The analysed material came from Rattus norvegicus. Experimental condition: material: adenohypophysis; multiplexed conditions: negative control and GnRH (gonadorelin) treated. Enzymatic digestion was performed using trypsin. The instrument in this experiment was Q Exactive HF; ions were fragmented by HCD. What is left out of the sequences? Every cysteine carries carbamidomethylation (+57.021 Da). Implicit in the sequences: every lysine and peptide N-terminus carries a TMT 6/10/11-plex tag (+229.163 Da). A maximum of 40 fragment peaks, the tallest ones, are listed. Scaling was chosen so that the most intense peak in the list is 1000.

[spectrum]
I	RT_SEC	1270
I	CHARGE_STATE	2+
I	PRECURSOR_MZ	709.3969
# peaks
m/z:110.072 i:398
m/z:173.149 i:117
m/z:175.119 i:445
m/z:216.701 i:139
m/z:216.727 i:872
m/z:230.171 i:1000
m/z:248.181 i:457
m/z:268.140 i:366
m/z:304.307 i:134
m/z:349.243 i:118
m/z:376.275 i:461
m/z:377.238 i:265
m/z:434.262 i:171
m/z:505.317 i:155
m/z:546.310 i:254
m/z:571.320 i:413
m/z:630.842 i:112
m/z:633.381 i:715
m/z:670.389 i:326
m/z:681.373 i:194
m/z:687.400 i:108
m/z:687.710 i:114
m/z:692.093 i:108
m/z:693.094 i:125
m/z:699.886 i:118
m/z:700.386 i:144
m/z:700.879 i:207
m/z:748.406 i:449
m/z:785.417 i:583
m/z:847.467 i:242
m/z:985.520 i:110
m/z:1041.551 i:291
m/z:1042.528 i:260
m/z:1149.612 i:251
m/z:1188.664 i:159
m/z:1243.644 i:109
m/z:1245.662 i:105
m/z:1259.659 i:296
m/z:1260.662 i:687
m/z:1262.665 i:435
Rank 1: FGHVDQEK, secure, 99%
Precursor error: +1.8 ppm
Share of listed intensity explained: 52%
Bond coverage: 7 of 7
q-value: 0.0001
Source protein: E3 SUMO-protein ligase RanBP2 (Ranbp2, A0A8I5YC36)
Observed mass: 1416.779 Da
Residues whose order the peaks leave open: none
Ions assigned:
Imm-H: 110.072
tag ion: 230.171
a(1): 349.243
y(1): 376.275
b(1): 377.238
b(2): 434.262
y(2): 505.317
b(3): 571.320
y(3): 633.381
b(4): 670.389
prec-H2O^2: 700.386
prec-NH3^2: 700.879
y(4): 748.406
b(5): 785.417
y(5): 847.467
y(7): 1041.551
b(7): 1042.528